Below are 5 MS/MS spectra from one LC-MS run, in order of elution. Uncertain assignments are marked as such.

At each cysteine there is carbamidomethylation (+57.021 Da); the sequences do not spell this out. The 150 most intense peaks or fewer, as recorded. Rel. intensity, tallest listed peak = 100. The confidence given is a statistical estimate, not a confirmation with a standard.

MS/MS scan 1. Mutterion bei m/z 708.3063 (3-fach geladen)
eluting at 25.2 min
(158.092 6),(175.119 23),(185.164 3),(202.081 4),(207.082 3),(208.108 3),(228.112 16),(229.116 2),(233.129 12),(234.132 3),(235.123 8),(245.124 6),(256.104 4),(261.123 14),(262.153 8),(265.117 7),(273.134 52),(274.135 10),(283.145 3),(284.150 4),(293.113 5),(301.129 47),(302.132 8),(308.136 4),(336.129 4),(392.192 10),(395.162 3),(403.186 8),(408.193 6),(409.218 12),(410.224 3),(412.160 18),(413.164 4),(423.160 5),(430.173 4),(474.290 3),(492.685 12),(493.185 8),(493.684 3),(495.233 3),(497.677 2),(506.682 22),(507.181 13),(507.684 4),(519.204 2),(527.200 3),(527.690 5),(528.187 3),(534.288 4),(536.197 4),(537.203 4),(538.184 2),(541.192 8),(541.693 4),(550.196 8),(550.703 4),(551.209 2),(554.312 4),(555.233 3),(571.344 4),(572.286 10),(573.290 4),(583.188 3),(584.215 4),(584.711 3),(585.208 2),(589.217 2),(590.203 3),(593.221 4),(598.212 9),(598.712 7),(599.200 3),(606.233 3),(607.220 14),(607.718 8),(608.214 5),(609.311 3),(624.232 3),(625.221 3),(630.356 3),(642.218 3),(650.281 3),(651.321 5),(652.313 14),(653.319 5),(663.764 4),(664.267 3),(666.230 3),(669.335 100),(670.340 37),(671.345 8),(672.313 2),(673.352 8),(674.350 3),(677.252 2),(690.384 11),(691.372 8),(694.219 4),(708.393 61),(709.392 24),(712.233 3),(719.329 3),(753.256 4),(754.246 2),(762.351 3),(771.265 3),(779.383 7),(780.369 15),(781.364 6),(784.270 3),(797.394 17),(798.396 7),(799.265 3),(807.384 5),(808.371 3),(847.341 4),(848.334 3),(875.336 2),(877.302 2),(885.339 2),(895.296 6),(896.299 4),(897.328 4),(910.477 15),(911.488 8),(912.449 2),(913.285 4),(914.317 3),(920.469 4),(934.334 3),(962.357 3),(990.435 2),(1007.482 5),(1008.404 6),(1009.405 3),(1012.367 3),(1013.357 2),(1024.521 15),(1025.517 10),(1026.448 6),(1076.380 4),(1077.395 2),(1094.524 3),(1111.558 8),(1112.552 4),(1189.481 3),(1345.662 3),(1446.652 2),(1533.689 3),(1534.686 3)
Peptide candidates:
1. HYECSTD[-18.0106]HSNLQPYFSR (prob. 55%)
2. HYECS[-18.0106]TDHSNLQPYFSR (prob. 20%)
3. HYECST[-18.0106]DHSNLQPYFSR (prob. 10%)
The doubt is over which residue is modified.
What each peak is, assuming the first: 175.12 [y(1)]; 262.15 [y(2)]; 409.22 [y(3)]; 572.29 [y(4)]; 669.34 [y(5)]; 797.39 [y(6)]; 910.48 [y(7)]; 1024.52 [y(8)]; 1111.56 [y(9)]; 1533.69 [y(13)]; 301.13 [b(2)]; 430.17 [b(3)]; 590.20 [b(4)]; 1012.37 [b(8)]; 506.68 [b(8)^2]; 550.20 [b(9)^2]; 607.22 [b(10)^2]; 663.76 [b(11)^2]; 158.09 [y(1)-NH3]; 245.12 [y(2)-NH3]; 392.19 [y(3)-NH3]; 651.32 [y(5)-H2O]; 652.31 [y(5)-NH3]; 779.38 [y(6)-H2O]; 780.37 [y(6)-NH3]; 1007.48 [y(8)-NH3]; 1094.52 [y(9)-NH3]; 412.16 [b(3)-H2O]; 497.68 [b(8)-H2O^2]; 541.19 [b(9)-H2O^2]; 598.21 [b(10)-H2O^2]; 273.13 [a(2)]; 202.08 [int SN]; 233.13 [int PY-CO]; 261.12 [int PY]; 265.12 [int YE-CO]; 293.11 [int YE]; 336.13 [int TD[-18.0106]H]; 408.19 [int PYF]; 423.16 [int STD[-18.0106]H]; 234.13 [int PY-CO 13C]; 274.14 [a(2) 13C]; 302.13 [b(2) 13C]; 410.22 [y(3) 13C]; 413.16 [b(3)-H2O 13C]; 507.18 [b(8)^2 13C]; 507.68 [b(8)^2 13C2]; 541.69 [b(9)-H2O^2 13C]; 550.70 [b(9)^2 13C]; 551.21 [b(9)^2 13C2]; 573.29 [y(4) 13C]; 598.71 [b(10)-H2O^2 13C]; 607.72 [b(10)^2 13C]; 608.21 [b(10)^2 13C2]; 653.32 [y(5)-NH3 13C]; 664.27 [b(11)^2 13C]; 670.34 [y(5) 13C]; 671.35 [y(5) 13C2]; 798.40 [y(6) 13C]; 911.49 [y(7) 13C]; 1025.52 [y(8) 13C]; 1534.69 [y(13) 13C]

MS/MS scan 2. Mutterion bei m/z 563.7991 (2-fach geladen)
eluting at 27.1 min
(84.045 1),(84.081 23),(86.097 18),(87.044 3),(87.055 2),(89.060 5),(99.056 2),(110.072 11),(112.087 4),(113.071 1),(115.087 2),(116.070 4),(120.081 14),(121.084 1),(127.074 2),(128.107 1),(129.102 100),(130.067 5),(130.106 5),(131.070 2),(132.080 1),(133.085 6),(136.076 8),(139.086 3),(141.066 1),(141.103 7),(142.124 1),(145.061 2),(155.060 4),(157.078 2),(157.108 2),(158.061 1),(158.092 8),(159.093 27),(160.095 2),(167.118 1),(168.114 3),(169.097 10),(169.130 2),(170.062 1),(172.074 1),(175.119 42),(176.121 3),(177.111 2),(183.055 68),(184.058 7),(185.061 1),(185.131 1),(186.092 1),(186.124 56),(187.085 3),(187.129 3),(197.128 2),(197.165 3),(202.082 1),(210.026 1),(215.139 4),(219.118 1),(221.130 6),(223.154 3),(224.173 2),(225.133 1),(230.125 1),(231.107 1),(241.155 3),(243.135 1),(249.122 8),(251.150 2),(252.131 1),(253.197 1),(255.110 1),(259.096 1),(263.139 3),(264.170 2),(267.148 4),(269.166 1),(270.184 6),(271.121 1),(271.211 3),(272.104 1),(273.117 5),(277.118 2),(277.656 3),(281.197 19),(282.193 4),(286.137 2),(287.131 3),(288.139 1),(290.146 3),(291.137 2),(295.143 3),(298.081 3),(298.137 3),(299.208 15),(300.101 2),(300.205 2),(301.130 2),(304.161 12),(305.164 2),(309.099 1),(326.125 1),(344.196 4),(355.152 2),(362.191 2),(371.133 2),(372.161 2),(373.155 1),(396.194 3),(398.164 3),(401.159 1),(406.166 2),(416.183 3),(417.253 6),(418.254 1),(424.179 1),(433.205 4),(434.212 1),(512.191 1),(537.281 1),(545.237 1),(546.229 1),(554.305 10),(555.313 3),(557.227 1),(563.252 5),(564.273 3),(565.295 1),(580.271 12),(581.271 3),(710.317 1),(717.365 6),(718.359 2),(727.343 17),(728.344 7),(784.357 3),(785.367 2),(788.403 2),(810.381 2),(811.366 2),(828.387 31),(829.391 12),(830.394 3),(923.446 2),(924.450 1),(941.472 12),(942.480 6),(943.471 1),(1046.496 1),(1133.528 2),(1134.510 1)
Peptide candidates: unidentified

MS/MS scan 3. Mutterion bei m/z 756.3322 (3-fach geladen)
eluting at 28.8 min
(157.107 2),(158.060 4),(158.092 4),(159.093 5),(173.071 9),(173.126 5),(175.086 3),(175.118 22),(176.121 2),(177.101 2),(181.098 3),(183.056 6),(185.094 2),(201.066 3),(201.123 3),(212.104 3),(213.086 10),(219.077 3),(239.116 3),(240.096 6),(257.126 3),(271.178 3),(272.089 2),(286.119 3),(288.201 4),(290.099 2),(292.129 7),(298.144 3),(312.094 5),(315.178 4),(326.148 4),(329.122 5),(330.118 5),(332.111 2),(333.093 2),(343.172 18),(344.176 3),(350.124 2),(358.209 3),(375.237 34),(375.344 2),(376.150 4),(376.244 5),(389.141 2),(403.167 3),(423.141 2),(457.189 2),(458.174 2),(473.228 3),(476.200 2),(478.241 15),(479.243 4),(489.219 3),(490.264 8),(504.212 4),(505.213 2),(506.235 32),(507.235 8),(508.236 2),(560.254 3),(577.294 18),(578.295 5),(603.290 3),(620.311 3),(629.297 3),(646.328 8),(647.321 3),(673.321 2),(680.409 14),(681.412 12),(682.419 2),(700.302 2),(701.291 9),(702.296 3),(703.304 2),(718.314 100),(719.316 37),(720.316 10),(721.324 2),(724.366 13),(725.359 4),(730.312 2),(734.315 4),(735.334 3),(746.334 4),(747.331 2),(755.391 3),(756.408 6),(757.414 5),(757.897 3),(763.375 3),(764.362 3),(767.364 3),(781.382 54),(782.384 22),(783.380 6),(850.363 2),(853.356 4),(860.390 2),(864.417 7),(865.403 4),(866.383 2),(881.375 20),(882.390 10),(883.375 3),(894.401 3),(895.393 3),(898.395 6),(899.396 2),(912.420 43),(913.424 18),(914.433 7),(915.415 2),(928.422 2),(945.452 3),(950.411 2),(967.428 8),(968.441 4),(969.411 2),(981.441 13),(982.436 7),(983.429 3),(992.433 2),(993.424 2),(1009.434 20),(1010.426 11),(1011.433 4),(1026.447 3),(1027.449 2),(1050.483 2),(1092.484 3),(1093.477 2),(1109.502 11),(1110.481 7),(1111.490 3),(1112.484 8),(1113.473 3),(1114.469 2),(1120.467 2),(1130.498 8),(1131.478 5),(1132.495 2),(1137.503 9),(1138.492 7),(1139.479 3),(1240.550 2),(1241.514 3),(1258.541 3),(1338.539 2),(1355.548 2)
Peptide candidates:
1. RGEYPDYQQW[+31.9898]MGFSDSIR (prob. 90%)
Precursor mass error: -0.1 ppm | Cleavages seen: 15 of 17 | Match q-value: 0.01
What each peak is: 175.12 [y(1)]; 288.20 [y(2)]; 375.24 [y(3)]; 490.26 [y(4)]; 577.29 [y(5)]; 724.37 [y(6)]; 781.38 [y(7)]; 912.42 [y(8)]; 1130.50 [y(9)]; 1258.54 [y(10)]; 343.17 [b(3)]; 506.24 [b(4)]; 603.29 [b(5)]; 718.31 [b(6)]; 881.38 [b(7)]; 1009.43 [b(8)]; 1137.50 [b(9)]; 1355.55 [b(10)]; 157.11 [y(1)-H2O]; 158.09 [y(1)-NH3]; 271.18 [y(2)-NH3]; 358.21 [y(3)-NH3]; 473.23 [y(4)-NH3]; 763.38 [y(7)-H2O]; 764.36 [y(7)-NH3]; 894.40 [y(8)-H2O]; 895.39 [y(8)-NH3]; 1112.48 [y(9)-H2O]; 1113.47 [y(9)-NH3]; 1240.55 [y(10)-H2O]; 1241.51 [y(10)-NH3]; 326.15 [b(3)-NH3]; 489.22 [b(4)-NH3]; 700.30 [b(6)-H2O]; 701.29 [b(6)-NH3]; 1120.47 [b(9)-NH3]; 560.25 [b(9)-H2O^2]; 1338.54 [b(10)-NH3]; 315.18 [a(3)]; 478.24 [a(4)]; 981.44 [a(8)]; 1109.50 [a(9)]; 185.09 [int PD-CO]; 201.12 [int SI]; 213.09 [int PD]; 257.13 [int QQ]; 272.09 [int SDS-H2O]; 290.10 [int SDS]; 292.13 [int YQ]; 376.15 [int YPD]; 504.21 [int PDYQ]; 159.09 [immonium W]; 176.12 [y(1) 13C]; 344.18 [b(3) 13C]; 376.24 [y(3) 13C]; 479.24 [a(4) 13C]; 505.21 [int PDYQ 13C]; 507.24 [b(4) 13C]; 508.24 [b(4) 13C2]; 578.30 [y(5) 13C]; 702.30 [b(6)-NH3 13C]; 703.30 [b(6)-NH3 13C2]; 719.32 [b(6) 13C]; 720.32 [b(6) 13C2]; 721.32 [b(6) 13C3]; 782.38 [y(7) 13C]; 913.42 [y(8) 13C]; 914.43 [y(8) 13C2]; 982.44 [a(8) 13C]; 1114.47 [y(9)-NH3 13C]

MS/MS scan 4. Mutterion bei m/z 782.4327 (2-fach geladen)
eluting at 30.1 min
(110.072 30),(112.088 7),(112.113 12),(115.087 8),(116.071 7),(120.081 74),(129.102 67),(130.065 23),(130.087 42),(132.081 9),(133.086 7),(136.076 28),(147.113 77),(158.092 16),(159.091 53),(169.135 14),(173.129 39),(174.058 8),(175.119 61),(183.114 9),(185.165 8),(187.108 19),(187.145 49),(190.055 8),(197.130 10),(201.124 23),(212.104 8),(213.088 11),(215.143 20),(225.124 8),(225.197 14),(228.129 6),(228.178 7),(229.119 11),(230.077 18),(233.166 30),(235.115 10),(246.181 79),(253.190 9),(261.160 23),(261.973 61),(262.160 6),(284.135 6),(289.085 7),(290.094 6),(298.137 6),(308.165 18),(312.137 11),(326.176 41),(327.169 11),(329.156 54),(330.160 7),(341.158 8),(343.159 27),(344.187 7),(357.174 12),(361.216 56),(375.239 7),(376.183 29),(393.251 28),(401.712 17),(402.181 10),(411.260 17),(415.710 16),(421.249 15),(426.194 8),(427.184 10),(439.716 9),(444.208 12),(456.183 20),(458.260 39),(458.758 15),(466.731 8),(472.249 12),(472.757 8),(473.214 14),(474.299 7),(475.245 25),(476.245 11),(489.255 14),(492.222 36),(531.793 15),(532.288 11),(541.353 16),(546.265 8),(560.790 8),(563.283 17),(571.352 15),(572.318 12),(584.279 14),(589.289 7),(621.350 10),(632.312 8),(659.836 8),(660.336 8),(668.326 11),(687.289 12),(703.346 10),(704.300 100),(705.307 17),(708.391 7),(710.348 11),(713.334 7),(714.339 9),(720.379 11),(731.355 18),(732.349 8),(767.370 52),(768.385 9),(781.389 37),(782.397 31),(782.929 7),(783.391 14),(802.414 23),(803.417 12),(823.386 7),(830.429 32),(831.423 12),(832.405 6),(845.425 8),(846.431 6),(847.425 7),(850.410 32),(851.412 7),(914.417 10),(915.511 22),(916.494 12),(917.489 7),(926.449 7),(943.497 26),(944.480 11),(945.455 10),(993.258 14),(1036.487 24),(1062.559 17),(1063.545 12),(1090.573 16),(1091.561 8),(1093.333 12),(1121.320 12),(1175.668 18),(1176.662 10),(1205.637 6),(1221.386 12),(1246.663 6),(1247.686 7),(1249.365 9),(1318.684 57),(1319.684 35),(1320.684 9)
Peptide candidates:
1. SD[-18.0106]RDKFVIFLDVK (prob. 55%)
2. S[-18.0106]DRDKFVIFLDVK (prob. 20%)
3. SDRD[-18.0106]KFVIFLDVK (prob. 10%)
The doubt is over which residue is modified.
Taxon: Mus musculus
What each peak is, assuming the first: 147.11 [y(1)]; 246.18 [y(2)]; 474.30 [y(4)]; 621.35 [y(5)]; 341.16 [b(3)]; 456.18 [b(4)]; 584.28 [b(5)]; 731.36 [b(6)]; 830.43 [b(7)]; 415.71 [b(7)^2]; 943.50 [b(8)]; 472.25 [b(8)^2]; 1090.57 [b(9)]; 1318.68 [b(11)]; 659.84 [b(11)^2]; 129.10 [y(1)-H2O]; 130.09 [y(1)-NH3]; 344.19 [y(3)-NH3]; 713.33 [b(6)-H2O]; 357.17 [b(6)-H2O^2]; 915.51 [a(8)]; 375.24 [int KFV]; 112.09 [immonium R-NH3]; 120.08 [immonium F]; 660.34 [b(11)^2 13C]; 1319.68 [b(11) 13C]; 1320.68 [b(11) 13C2]

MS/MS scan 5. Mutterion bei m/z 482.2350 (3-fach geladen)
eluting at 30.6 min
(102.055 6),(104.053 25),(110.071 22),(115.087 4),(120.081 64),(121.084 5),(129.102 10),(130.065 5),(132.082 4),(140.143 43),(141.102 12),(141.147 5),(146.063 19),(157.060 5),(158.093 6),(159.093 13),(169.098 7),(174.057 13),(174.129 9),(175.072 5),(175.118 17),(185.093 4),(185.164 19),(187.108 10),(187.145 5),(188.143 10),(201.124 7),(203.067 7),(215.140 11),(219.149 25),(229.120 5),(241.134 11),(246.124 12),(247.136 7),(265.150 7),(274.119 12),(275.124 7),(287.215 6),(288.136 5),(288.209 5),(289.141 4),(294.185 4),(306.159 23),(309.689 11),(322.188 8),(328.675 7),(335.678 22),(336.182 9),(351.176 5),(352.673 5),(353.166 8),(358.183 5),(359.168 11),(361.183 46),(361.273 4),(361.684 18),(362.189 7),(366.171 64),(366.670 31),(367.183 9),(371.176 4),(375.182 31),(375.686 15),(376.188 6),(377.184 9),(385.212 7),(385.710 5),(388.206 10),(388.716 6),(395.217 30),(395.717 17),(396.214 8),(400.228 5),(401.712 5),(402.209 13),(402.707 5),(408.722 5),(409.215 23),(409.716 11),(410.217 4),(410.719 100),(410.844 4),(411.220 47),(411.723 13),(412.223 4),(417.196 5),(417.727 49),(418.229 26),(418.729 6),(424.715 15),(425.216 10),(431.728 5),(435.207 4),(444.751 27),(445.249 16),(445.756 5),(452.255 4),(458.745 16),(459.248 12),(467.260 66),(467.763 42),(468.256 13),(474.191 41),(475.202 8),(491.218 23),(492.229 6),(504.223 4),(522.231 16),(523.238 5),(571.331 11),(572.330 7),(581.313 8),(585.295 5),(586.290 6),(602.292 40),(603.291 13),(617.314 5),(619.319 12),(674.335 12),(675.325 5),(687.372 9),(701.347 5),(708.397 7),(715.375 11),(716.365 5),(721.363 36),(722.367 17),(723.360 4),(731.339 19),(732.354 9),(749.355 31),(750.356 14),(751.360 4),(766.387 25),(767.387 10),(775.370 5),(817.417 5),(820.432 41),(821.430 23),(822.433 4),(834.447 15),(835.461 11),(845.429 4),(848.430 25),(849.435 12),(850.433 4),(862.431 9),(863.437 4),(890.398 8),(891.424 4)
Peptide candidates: none found

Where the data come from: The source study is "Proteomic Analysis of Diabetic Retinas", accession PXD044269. Taxon: Mus musculus. Sample details: strain: C57BL/6J; material: retina; extract: global proteome (no glycan enrichment). Proteins were cut into peptides with trypsin. Instrument used: LTQ Orbitrap Velos. Fragmentation used: HCD.